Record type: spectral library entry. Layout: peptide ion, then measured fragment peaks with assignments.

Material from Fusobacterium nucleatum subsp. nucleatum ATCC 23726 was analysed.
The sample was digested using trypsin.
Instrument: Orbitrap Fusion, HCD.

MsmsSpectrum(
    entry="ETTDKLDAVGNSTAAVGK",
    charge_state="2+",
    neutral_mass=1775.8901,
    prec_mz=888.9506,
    mz=[147.113, 149.169, 149.174, 173.092, 173.450, 185.092, 186.124, 187.108, 195.077, 203.103, 204.135, 213.087, 217.082, 226.119, 231.098, 242.114, 244.130, 259.092, 260.198, 268.130, 269.125, 283.145, 286.141, 287.136, 296.125, 303.204, 311.140, 314.136, 324.131, 327.167, 331.163, 339.204, 345.178, 357.215, 365.147, 371.231, 374.241, 383.157, 386.205, 411.152, 428.251, 429.163, 440.183, 445.279, 447.174, 485.201, 499.288, 502.228, 521.238, 527.321, 539.248, 543.280, 546.327, 557.259, 569.227, 573.291, 575.269, 583.282, 584.272, 598.285, 601.296, 607.290, 616.293, 630.800, 633.360, 639.804, 640.302, 642.349, 644.327, 648.810, 649.312, 652.332, 657.814, 665.872, 670.343, 684.326, 688.354, 743.398, 747.403, 767.360, 770.337, 785.371, 787.364, 803.382, 804.424, 828.417, 828.558, 856.408, 874.418, 879.951, 903.493, 955.477, 973.487, 974.525, 1012.503, 1030.509, 1089.557, 1144.553, 1202.641, 1330.739],
    intensity=[231, 59, 91, 67, 161, 132, 173, 66, 73, 88, 1000, 181, 74, 249, 122, 64, 291, 53, 65, 81, 64, 89, 64, 95, 113, 498, 99, 127, 72, 174, 68, 54, 111, 90, 60, 76, 459, 72, 84, 87, 58, 99, 96, 272, 83, 86, 67, 75, 57, 84, 54, 80, 157, 54, 106, 66, 82, 66, 127, 84, 77, 70, 58, 71, 139, 65, 94, 88, 76, 85, 85, 158, 73, 84, 372, 57, 273, 62, 88, 55, 61, 149, 62, 195, 534, 358, 156, 167, 159, 54, 236, 179, 233, 295, 55, 95, 486, 84, 314, 58],
    assignment=["y1", "", "", "internal TA", "", "", "y2-18", "y2-17", "", "a2", "y2", "b2-18", "internal TD", "", "b2", "", "internal DK", "", "", "", "", "", "internal DAV", "", "", "y3", "", "b3-18", "", "internal TDK-18", "internal STAA", "", "internal TDK", "y4-17", "", "", "y4", "", "", "", "y5-17", "b4-18", "", "y5", "b4", "", "", "", "", "", "", "", "y6", "b5-18", "", "", "b5", "", "", "", "", "b12-18^2+", "b12^2+", "", "y7", "", "", "", "", "", "", "", "b13-18^2+", "y14^2+", "b6-18", "", "b6", "", "y8", "", "", "b7-18", "", "b7", "y9", "", "", "b8-18", "b8", "p-18^2+", "y10", "b9-18", "b9", "y11", "b10-18", "b10", "y12", "b11", "y13", "y14"]
)
Confidence in the match: 99%

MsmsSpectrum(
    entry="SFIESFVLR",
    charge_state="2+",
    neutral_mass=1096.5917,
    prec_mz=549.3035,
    mz=[104.053, 110.071, 120.081, 127.087, 129.102, 130.086, 136.076, 143.118, 144.081, 147.113, 158.093, 159.092, 162.092, 166.086, 169.097, 171.113, 173.449, 173.458, 175.090, 175.119, 183.113, 183.150, 185.165, 186.124, 187.072, 187.144, 199.072, 199.181, 200.140, 203.085, 207.113, 211.144, 213.160, 215.103, 215.139, 219.150, 226.155, 227.176, 228.135, 233.165, 235.108, 239.176, 243.134, 244.166, 249.124, 265.155, 268.166, 271.177, 282.182, 284.197, 286.140, 288.204, 302.154, 312.156, 330.166, 330.183, 332.230, 334.177, 341.219, 346.141, 348.192, 359.176, 364.151, 370.246, 387.272, 399.207, 417.218, 444.265, 445.209, 445.314, 454.303, 459.225, 463.219, 468.261, 472.259, 477.235, 484.259, 512.292, 516.352, 529.281, 534.341, 541.318, 569.311, 576.303, 621.373, 624.408, 702.431, 724.381, 732.405, 736.437, 750.416, 755.449, 781.407, 845.488, 863.500, 871.437, 882.455, 883.500, 912.567, 925.555],
    intensity=[17, 22, 235, 83, 47, 17, 73, 468, 16, 46, 28, 16, 68, 13, 14, 111, 36, 27, 52, 204, 49, 66, 86, 16, 17, 42, 14, 33, 55, 22, 1000, 42, 51, 20, 87, 14, 51, 14, 243, 58, 352, 37, 68, 319, 13, 35, 25, 80, 14, 179, 22, 50, 38, 17, 20, 13, 20, 44, 50, 51, 26, 31, 43, 31, 48, 31, 26, 21, 19, 17, 110, 18, 33, 22, 17, 14, 13, 14, 17, 32, 86, 13, 14, 13, 486, 20, 34, 13, 98, 16, 593, 37, 15, 14, 476, 18, 24, 17, 37, 26],
    assignment=["", "", "immonium F", "", "", "", "", "", "", "", "y1-17", "", "", "", "", "", "", "", "", "y1", "", "", "internal VL-28", "", "", "", "", "", "", "", "a2", "", "internal VL", "", "internal IE-28", "", "", "", "", "", "b2", "", "internal IE", "", "", "", "", "y2-17", "", "", "", "y2", "", "internal IES-18", "internal IES", "b3-18", "", "internal SFV", "", "internal ESF-18", "b3", "", "internal ESF", "y3-17", "y3", "", "", "", "", "", "", "b4-18", "internal ESFV", "", "", "b4", "", "", "", "", "y4", "", "", "", "y5", "", "", "", "y6-18", "", "y6", "", "", "y7-18", "y7", "", "", "", "", ""]
)
Confidence in the match: 99%

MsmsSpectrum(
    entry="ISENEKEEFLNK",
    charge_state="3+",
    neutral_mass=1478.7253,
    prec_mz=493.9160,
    mz=[126.055, 129.102, 130.065, 130.086, 136.076, 147.113, 154.050, 171.077, 173.129, 173.451, 175.119, 183.113, 184.108, 189.087, 198.124, 199.072, 201.124, 209.056, 209.093, 216.098, 217.082, 218.150, 219.150, 226.083, 226.119, 227.103, 228.135, 229.119, 233.165, 234.145, 240.135, 243.146, 244.093, 244.130, 258.146, 259.093, 261.157, 262.140, 277.119, 313.115, 331.126, 337.152, 339.204, 353.219, 355.162, 357.214, 369.178, 372.190, 374.241, 387.188, 388.152, 406.162, 432.247, 443.142, 448.184, 454.249, 460.169, 466.195, 483.220, 484.206, 501.234, 509.765, 519.248, 521.310, 534.258, 535.273, 567.280, 571.239, 575.793, 588.265, 594.254, 612.264, 613.253, 630.276, 634.343, 647.342, 650.353, 675.316, 683.830, 699.297, 717.308, 724.340, 744.361, 759.324, 761.386, 762.375, 777.344, 779.396, 828.343, 846.350, 875.452, 890.440, 907.491, 965.425, 993.419, 1018.522, 1036.534, 1106.503, 1133.549, 1150.576],
    intensity=[59, 1000, 66, 289, 59, 375, 75, 93, 204, 41, 43, 60, 41, 351, 41, 78, 136, 40, 160, 94, 293, 45, 32, 130, 381, 34, 47, 36, 88, 60, 182, 67, 196, 265, 57, 83, 652, 33, 40, 40, 107, 58, 32, 43, 63, 44, 56, 38, 177, 37, 59, 118, 36, 41, 38, 37, 103, 44, 66, 55, 59, 43, 36, 175, 59, 71, 46, 36, 71, 39, 37, 59, 42, 72, 51, 94, 126, 32, 140, 78, 115, 34, 48, 34, 82, 65, 57, 237, 34, 144, 49, 49, 199, 46, 144, 36, 91, 44, 46, 84],
    assignment=["", "y1-18", "", "y1-17", "", "y1", "", "", "a2", "", "", "b2-18", "", "", "", "", "b2", "", "", "", "", "", "", "", "", "", "", "", "", "", "", "y2-18", "", "y2-17", "", "", "y2", "", "", "internal SEN-18", "internal SEN", "", "", "", "", "y3-17", "internal EKE-18", "internal NEK", "y3", "internal EKE", "internal EEF-18", "internal EEF", "", "", "", "y7^2+", "internal SENE", "", "", "", "internal ENEK", "y8-18^2+", "internal EEFL", "y4", "internal KEEF", "", "y9-17^2+", "", "y9^2+", "", "", "", "", "", "", "", "y5", "y11-17^2+", "y11^2+", "", "", "", "", "", "y6-18", "y6-17", "", "y6", "", "", "", "", "y7", "", "", "y8-18", "y8", "b9", "y9-17", "y9"]
)
Confidence in the match: 99%

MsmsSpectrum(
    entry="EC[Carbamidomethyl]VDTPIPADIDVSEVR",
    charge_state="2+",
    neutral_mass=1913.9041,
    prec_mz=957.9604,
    mz=[171.113, 173.449, 173.458, 175.119, 181.061, 183.149, 185.165, 199.072, 199.108, 211.144, 213.160, 217.082, 225.160, 229.119, 232.112, 235.145, 244.075, 252.135, 260.107, 262.086, 263.140, 270.182, 272.071, 273.054, 274.188, 276.156, 280.130, 284.125, 290.081, 296.125, 298.140, 314.136, 316.151, 328.151, 341.255, 342.203, 343.144, 355.271, 369.250, 371.139, 375.134, 383.266, 387.134, 389.150, 389.240, 397.210, 399.189, 399.224, 415.146, 437.313, 486.166, 490.264, 491.261, 496.205, 498.294, 503.284, 512.237, 513.233, 550.784, 569.203, 574.321, 587.214, 589.332, 605.226, 611.309, 626.315, 684.267, 703.365, 704.360, 752.369, 753.375, 755.371, 817.444, 884.440, 899.433, 900.442, 901.463, 932.471, 1003.510, 1060.471, 1061.476, 1082.549, 1083.540, 1087.530, 1100.561, 1174.562, 1213.643, 1261.589, 1262.593, 1305.604, 1310.698, 1367.724, 1411.747, 1416.627, 1434.646, 1521.672, 1526.773, 1533.714, 1625.843, 1650.723],
    intensity=[43, 59, 40, 86, 36, 67, 56, 58, 26, 33, 53, 102, 57, 48, 42, 134, 90, 30, 30, 36, 53, 284, 310, 21, 126, 25, 46, 67, 255, 36, 114, 22, 74, 32, 29, 40, 61, 58, 61, 99, 44, 67, 24, 37, 21, 22, 47, 46, 26, 22, 46, 62, 22, 28, 25, 69, 52, 43, 46, 31, 67, 97, 317, 25, 25, 45, 22, 48, 84, 24, 34, 23, 263, 29, 33, 48, 252, 73, 48, 45, 65, 32, 38, 85, 1000, 134, 59, 27, 40, 67, 779, 37, 108, 22, 93, 39, 103, 34, 33, 34],
    assignment=["internal TP-28", "", "", "y1", "", "internal PI-28", "", "internal DT-18", "internal TP", "internal PI", "", "internal DT", "", "internal DI", "internal C[Carbamidomethyl]V-28", "", "", "", "internal C[Carbamidomethyl]V", "a2", "", "", "b2-18", "", "y2", "", "", "internal PAD", "b2", "internal DTP-18", "internal VDT-18", "internal DTP", "internal VDT", "", "", "", "", "", "", "b3-18", "internal C[Carbamidomethyl]VD", "", "", "b3", "", "internal IPAD", "", "", "", "", "b4-18", "y4", "", "", "", "", "internal PADID", "", "y10^2+", "", "", "b5-18", "y5", "b5", "internal PADIDV", "", "b6-18", "", "y6", "", "", "y14-17^2+", "y7", "y16-18^2+", "", "", "", "y8", "y9", "", "", "y10-18", "y10-17", "", "y10", "", "y11", "", "", "", "y12", "", "y13", "", "", "", "y14", "", "y15", ""]
)
Confidence in the match: 99%